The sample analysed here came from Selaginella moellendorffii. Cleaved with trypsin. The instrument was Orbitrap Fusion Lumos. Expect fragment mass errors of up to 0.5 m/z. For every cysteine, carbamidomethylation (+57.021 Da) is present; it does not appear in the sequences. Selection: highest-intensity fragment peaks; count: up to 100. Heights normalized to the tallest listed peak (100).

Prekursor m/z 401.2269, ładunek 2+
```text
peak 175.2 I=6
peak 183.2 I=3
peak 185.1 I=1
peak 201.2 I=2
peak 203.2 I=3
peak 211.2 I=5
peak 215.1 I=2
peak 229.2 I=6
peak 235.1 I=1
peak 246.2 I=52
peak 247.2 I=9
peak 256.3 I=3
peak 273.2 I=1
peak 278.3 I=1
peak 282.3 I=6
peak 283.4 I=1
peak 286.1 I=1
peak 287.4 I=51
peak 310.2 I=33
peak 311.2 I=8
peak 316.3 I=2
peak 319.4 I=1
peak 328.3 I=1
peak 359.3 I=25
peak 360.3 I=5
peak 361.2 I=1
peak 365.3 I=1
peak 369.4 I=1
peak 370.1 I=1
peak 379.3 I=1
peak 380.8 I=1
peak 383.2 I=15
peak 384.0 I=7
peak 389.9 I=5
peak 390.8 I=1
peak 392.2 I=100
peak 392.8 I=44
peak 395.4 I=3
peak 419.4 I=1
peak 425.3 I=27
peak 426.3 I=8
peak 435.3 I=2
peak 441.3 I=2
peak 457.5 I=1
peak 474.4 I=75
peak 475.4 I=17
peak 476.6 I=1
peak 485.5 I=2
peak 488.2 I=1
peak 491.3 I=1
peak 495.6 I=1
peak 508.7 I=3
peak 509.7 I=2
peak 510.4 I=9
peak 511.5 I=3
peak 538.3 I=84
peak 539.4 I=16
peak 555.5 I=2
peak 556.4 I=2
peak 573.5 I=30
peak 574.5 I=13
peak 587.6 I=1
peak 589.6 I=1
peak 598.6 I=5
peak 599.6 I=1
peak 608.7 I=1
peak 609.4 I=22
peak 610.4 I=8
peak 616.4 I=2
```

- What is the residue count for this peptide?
  7 residues in total.

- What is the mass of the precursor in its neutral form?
  By the relation M = (m/z − 1.00728) × 2, M is 800.439 Da.

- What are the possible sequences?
  EVVDLAR (probable)

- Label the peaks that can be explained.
  175.2 y1; 246.2 y2; 359.3 y3; 474.4 y4; 573.5 y5; 287.4 y5^2+; 555.5 y5-H2O; 211.2 b2-H2O; 310.2 b3-H2O; 425.3 b4-H2O; 538.3 b5-H2O; 609.4 b6-H2O; 201.2 a2; 392.2 precursor-H2O^2+; 360.3 y3 13C; 426.3 b4-H2O 13C; 475.4 y4 13C; 539.4 b5-H2O 13C; 574.5 y5 13C; 610.4 b6-H2O 13C

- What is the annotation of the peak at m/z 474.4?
  The peak at m/z 474.4 comes from y4, that is, the last 4 residues (DLAR), charge 1+.

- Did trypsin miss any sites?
  No site was missed.